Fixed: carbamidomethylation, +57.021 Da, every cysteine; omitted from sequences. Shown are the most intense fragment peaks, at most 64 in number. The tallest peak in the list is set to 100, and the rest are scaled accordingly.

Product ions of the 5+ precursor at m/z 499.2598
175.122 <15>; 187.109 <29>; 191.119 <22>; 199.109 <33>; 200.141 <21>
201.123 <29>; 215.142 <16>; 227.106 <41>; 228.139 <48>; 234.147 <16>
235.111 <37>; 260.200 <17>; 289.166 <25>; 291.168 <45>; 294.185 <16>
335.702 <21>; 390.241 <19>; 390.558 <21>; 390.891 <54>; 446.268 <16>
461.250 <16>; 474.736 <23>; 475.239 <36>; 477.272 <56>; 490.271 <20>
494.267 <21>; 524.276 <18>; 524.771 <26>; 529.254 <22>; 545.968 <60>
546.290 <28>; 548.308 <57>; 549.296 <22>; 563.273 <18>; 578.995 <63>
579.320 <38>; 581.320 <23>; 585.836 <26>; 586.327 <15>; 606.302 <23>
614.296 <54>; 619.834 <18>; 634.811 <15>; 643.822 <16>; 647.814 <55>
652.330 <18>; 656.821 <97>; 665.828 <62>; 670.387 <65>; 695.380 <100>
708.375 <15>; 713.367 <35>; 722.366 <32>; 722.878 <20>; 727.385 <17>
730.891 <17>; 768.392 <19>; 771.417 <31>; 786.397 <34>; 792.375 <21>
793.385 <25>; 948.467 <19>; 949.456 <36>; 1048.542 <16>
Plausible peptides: {"DVFHNHGIHATTIQPEFASVGSK": "fairly confident"}
Mass error: +15.3 ppm
Matched intensity: 32%
Bond coverage: 10 of 22
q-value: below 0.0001
Source protein: Proton-coupled zinc antiporter SLC30A1 (SLC30A1, Q9Y6M5)
Neutral mass: 2491.263 Da
Residues whose order the peaks leave open: D1-H9, A10-T12, P15-E16, S22-K23
Matched peaks:
- a2, 187.109
- y2, 234.147
- y3, 291.168
- y4, 390.241
- y5, 477.272
- b9++, 529.254
- y6, 548.308
- b11-H2O++, 606.302
- b12-H2O++, 656.821
- b12++, 665.828
- y7, 695.380
- b13-H2O++, 713.367
- b13++, 722.366
- b14++, 786.397

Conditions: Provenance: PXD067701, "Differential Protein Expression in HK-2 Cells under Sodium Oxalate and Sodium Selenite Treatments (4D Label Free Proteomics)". Source species: Homo sapiens. Sample conditions: strain: HK-2; material: cells. Protein cleavage by trypsin. Acquisition: HCD on Q Exactive.